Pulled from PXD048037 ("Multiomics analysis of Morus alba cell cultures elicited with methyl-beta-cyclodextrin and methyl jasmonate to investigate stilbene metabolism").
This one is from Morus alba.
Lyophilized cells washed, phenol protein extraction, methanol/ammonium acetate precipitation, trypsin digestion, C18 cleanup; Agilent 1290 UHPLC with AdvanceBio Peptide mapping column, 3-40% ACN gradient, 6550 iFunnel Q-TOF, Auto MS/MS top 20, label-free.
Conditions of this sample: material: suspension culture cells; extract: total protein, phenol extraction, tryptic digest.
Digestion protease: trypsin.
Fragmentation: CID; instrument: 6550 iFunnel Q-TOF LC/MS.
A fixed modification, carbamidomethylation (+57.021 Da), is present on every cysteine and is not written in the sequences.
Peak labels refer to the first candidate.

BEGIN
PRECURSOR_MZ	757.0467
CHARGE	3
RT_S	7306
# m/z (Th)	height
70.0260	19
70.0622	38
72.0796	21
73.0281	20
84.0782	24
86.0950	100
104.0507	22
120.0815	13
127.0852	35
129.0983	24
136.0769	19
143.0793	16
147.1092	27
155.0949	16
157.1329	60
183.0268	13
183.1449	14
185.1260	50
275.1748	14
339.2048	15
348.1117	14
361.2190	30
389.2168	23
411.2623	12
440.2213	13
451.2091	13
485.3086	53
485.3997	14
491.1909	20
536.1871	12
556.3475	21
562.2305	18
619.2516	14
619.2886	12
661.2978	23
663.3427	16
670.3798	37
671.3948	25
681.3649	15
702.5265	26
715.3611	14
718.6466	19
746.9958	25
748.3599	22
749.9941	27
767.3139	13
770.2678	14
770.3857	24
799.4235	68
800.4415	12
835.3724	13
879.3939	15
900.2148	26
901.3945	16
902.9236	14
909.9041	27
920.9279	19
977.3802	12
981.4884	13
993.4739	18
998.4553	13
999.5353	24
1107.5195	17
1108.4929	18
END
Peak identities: 147.11 -> y1, 275.17 -> y2, 485.31 -> y4, 556.35 -> y5, 670.38 -> y6, 799.42 -> y7, 999.54 -> y9, 185.13 -> b2, 389.22 -> b4, 748.36 -> b7, 879.39 -> b8, 1107.52 -> b10, 157.13 -> a2, 361.22 -> a4, 491.19 -> int(IDMM), 70.06 -> Imm-P, 86.10 -> Imm-L/I, 104.05 -> Imm-M, 120.08 -> Imm-F, 136.08 -> Imm-Y
Call: AIGFIDMMIDYSLENAPLQK (99%)
Chemical formula: C102H161N23O31S2; Monoisotopic mass: 2268.1170 Da; Error: +0.5 ppm; Matched intensity: 46%; Cleavages seen: 12 of 19; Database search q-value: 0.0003; Neutral mass: 2268.118 Da; Residues the ladder does not order: A1-I2, G3-F4, I5-M7, I9-D10, S12-L13, P17-L18